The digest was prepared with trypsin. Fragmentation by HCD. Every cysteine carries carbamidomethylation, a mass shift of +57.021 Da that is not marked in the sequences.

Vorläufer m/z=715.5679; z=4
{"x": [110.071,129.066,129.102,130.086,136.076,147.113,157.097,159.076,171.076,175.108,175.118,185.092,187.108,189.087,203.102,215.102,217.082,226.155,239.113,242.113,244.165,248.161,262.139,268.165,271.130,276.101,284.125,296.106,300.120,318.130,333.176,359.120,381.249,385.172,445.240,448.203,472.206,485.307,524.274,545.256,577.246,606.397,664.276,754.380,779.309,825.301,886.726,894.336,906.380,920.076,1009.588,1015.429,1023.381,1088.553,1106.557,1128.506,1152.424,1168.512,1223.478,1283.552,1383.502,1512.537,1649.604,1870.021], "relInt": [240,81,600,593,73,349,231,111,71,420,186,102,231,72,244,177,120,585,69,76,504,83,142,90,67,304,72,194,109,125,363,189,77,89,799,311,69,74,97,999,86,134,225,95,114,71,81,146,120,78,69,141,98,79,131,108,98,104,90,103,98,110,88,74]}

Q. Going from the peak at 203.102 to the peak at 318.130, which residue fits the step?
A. Delta = 115.028; match: aspartate (D) (residue mass 115.027).

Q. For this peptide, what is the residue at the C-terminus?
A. Lysine (K)

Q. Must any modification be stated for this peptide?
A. Yes, this peptide has deamidation on N23.

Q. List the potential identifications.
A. TTDVSTPKPAVIHECAEEDDSEN(deam)GEK
Confidence: 0.99

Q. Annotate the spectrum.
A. 110.071 is imm H; 129.102 is y1-H2O+; 130.086 is y1-NH3+; 147.113 is y1+; 175.108 is a2+; 185.092 is b2-H2O+; 203.102 is b2+; 268.165 is int(PAV); 300.120 is b3-H2O+; 318.130 is b3+; 333.176 is y3+; 381.249 is int(PAVI); 448.203 is y4+; 577.246 is y5+; 606.397 is int(PKPAVI); 664.276 is y6+; 779.309 is y7+; 825.301 is y14++; 894.336 is y8+; 920.076 is y25+++; 1015.429 is y18++; 1023.381 is y9+; 1152.424 is y10+; 1223.478 is y11+; 1283.552 is b24-H2O++; 1383.502 is y12+; 1512.537 is y13+; 1649.604 is y14+

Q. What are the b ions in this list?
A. b2 and b3.

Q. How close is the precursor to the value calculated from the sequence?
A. Since the calculated m/z is 715.5673, the error works out to +0.9 ppm.

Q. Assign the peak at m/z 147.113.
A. The peak at m/z 147.113 belongs to y1+, i.e. the last residue (K), charge 1+.